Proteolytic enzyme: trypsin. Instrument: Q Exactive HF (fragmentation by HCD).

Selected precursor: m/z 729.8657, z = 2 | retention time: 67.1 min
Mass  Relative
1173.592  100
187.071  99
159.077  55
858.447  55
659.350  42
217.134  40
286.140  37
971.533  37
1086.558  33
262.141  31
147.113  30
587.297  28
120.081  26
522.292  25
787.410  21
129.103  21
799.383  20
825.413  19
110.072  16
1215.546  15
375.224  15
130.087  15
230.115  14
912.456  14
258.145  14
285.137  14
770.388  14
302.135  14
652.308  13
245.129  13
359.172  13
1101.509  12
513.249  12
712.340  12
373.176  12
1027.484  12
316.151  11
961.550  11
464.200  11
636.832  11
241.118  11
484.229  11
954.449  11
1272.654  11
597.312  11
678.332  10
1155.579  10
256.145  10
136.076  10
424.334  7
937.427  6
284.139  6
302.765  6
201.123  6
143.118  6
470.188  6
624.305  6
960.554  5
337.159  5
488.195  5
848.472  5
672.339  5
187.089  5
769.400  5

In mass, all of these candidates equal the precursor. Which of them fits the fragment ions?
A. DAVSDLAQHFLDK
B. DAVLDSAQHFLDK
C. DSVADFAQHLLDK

Candidate A. Matched b and y fragment ions: 17 for A, 15 for B and 9 for C.

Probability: 99%
Fragment annotation: 147.11 [y1 +K], 262.14 [y2 +D], 375.22 [y3 +L], 522.29 [y4 +F], 659.35 [y5 +H], 787.41 [y6 +Q], 858.45 [y7 +A], 971.53 [y8 +L], 1086.56 [y9 +D], 1173.59 [y10 +S], 587.30 [y10(2+)], 1272.65 [y11 +V], 636.83 [y11(2+)], 187.07 [b2 +DA], 286.14 [b3 +V], 373.18 [b4 +S], 488.20 [b5 +D], 129.10 [y1-H2O], 130.09 [y1-NH3], 769.40 [y6-H2O], 770.39 [y6-NH3], 1155.58 [y10-H2O], 470.19 [b5-H2O], 159.08 [a2], 258.15 [a3], 285.14 [int. HF], 302.14 [int. VSD], 316.15 [int. SDL], 337.16 [int. AQH], 484.23 [int. AQHF], 513.25 [int. HFLD], 110.07 [Imm-H], 120.08 [Imm-F]